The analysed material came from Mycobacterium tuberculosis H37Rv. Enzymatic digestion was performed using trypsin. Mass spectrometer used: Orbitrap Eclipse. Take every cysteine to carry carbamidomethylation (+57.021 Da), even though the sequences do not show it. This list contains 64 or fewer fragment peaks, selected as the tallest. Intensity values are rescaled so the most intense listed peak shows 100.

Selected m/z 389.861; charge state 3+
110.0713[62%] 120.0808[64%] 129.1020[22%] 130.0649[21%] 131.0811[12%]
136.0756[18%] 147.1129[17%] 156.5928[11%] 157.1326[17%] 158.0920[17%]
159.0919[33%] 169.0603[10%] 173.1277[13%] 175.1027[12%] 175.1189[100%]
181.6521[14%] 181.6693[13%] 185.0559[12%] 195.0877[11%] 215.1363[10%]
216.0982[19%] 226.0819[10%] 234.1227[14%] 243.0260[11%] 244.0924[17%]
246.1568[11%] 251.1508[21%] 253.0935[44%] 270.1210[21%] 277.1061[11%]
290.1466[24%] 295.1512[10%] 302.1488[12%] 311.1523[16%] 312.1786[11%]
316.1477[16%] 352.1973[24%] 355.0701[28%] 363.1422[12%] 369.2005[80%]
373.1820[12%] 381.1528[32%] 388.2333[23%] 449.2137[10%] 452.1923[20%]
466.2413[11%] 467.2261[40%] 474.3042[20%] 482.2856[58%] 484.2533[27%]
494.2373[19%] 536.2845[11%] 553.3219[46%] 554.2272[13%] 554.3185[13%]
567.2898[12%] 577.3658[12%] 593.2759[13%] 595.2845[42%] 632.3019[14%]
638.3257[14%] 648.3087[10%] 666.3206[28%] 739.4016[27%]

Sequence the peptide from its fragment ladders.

For precursor m/z 389.861 and charge 3+: neutral mass 1166.561 Da.

y series, C-terminal end first, starting from the mass of water plus a proton (19.018):
y1 175.1189: +156.1011 = R
y2 312.1786: +137.0597 = H
y3 369.2005: +57.0219 = G
y4 482.2856: +113.0851 = L/I
y5 553.3219: +71.0363 = A
y6 739.4016: +186.0797 = W
Taking the last y ion from MH+ leaves 428.17 = a gap (residues unknown)

Reading, N- to C-terminus: <gap 428.17>WALGHR (unresolved stretches are given as masses). L is written for L/I.

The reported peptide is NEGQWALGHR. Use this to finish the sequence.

428.17: NEGQ, 428.166 by calculation
Its calculated mass is 1166.558 Da, and the precursor gives 1166.561.

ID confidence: 99%
Identified fragments: y1+ at 175.1189, y3+ at 369.2005, imm. H at 110.0713, y4+ at 482.2856, y5+ at 553.3219, imm. W at 159.0919, y6+ at 739.4016, a2+ at 216.0982, b2+ at 244.0924, y1-NH3+ at 158.0920, y2+ at 312.1786, y2++ at 156.5928, y2-NH3+ at 295.1512, b2-H2O+ at 226.0819